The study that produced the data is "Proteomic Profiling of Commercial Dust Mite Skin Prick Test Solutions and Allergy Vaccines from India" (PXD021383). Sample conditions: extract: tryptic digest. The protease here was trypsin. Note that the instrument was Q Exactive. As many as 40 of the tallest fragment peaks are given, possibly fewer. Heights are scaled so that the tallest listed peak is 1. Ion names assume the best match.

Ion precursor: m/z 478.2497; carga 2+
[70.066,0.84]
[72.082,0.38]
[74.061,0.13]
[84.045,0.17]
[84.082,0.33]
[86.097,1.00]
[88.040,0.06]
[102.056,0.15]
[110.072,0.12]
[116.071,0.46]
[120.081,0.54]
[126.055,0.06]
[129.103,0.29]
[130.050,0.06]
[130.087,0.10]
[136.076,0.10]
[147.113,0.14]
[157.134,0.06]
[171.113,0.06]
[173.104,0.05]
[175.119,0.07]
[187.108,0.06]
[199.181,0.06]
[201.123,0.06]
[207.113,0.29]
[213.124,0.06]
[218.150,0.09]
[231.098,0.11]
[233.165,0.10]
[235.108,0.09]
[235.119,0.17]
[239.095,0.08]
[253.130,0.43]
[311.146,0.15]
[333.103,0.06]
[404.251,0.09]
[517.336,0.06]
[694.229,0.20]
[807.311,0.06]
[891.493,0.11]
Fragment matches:
ion	m/z
y1	147.113
y2	218.150
y4	404.251
y5	517.336
y1-H2O	129.103
y1-NH3	130.087
y2-NH3	201.123
immonium V	72.082
immonium K-NH3	84.082
immonium L/I	86.097
immonium F	120.081
Proposed sequence: M(ox)GSFLSVAK
Confidence in the match: weak, 55%
Other contenders: SFGM(ox)LEKK, very weak, 25%; none of these, very weak, 20%
The evidence is split between these peptides.